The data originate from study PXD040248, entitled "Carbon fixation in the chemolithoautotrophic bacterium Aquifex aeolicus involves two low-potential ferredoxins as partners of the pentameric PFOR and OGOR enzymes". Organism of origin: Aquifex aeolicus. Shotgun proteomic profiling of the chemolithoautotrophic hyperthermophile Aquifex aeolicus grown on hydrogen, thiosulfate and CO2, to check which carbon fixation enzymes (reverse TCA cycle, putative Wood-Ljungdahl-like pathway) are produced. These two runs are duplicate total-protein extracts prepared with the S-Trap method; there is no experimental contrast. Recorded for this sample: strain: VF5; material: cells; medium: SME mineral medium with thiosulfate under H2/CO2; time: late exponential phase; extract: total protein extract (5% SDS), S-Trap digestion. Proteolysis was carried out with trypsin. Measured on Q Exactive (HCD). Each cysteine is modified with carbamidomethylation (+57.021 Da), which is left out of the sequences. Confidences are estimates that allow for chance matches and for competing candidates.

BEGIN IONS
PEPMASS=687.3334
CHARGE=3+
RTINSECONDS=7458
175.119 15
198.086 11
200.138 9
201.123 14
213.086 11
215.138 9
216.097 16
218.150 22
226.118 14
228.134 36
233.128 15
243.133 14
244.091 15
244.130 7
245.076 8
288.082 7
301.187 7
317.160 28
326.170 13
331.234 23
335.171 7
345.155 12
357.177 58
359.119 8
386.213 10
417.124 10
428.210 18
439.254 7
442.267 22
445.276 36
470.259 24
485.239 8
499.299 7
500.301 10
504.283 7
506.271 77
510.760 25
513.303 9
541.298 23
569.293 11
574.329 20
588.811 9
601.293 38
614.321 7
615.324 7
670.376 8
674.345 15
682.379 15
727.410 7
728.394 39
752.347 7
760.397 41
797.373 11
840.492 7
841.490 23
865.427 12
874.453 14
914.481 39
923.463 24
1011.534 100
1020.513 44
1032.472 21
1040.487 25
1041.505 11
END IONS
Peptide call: DKPDLINEDPYGEGWIAK
ID confidence: 0.90
PTMs: none | Molecular formula: C93H138N22O31 | Precursor error: -5.6 ppm | Protein: Glycine cleavage system H protein 2 (gcvH2, O67573) | Position in protein: 97-114 | Organism: Aquifex aeolicus | Peptide ends: one end was not made by the enzyme | Stretches of unproven order: D1-K2, P3-L5, N7-D9, G12-E13, G14-W15, A17-K18
Ion assignments:
200.138	y2-18
201.123	y2-17
218.150	y2
226.118	b2-18
244.091	GEG internal
244.130	b2
326.170	PDL internal
331.234	y3
357.177	INE internal
359.119	NED internal
439.254	PDLI internal
470.259	LINE internal
499.299	y4-18
510.760	y9^2+
541.298	a5
569.293	b5
574.329	y5
682.379	b6
760.397	y7
923.463	y8
1020.513	y9
1040.487	b9